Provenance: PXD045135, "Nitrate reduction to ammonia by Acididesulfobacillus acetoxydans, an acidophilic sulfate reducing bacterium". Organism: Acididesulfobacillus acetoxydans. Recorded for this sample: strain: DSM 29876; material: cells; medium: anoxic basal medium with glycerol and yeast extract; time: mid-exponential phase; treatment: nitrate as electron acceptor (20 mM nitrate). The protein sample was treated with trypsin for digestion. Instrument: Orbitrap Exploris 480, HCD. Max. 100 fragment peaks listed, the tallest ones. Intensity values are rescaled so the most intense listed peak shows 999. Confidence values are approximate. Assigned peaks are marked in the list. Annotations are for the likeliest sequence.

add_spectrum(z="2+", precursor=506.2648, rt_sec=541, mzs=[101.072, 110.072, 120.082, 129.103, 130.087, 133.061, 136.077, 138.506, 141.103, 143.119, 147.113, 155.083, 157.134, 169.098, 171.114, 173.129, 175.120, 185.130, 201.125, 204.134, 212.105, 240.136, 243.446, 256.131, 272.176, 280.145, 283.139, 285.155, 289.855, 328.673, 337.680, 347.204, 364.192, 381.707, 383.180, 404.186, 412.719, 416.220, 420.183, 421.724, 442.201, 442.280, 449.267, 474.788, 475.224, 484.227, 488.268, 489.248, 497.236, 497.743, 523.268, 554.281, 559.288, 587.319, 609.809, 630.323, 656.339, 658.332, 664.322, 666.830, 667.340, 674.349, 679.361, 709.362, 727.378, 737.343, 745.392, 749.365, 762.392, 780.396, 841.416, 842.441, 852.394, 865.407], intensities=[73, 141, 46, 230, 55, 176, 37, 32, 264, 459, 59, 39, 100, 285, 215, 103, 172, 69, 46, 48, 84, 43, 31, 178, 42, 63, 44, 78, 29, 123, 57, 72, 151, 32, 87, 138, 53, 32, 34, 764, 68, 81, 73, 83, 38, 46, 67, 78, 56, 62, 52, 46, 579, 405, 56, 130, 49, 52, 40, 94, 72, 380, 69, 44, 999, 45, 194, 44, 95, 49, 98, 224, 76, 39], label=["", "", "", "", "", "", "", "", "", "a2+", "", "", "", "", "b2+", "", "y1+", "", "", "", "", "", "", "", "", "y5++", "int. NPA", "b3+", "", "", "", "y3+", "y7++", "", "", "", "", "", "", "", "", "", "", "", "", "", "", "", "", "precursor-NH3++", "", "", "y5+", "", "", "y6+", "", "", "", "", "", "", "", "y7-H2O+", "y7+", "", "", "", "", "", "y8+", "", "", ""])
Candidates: {"GLNPAPDATR": 0.90}
Matched intensity: 34% | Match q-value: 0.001 | Protein: Lysine--tRNA ligase (lysS, A0A8S0W1U6) | Protein positions: 340-349 | Species: Acididesulfobacillus acetoxydans | Neutral mass: 1010.515 Da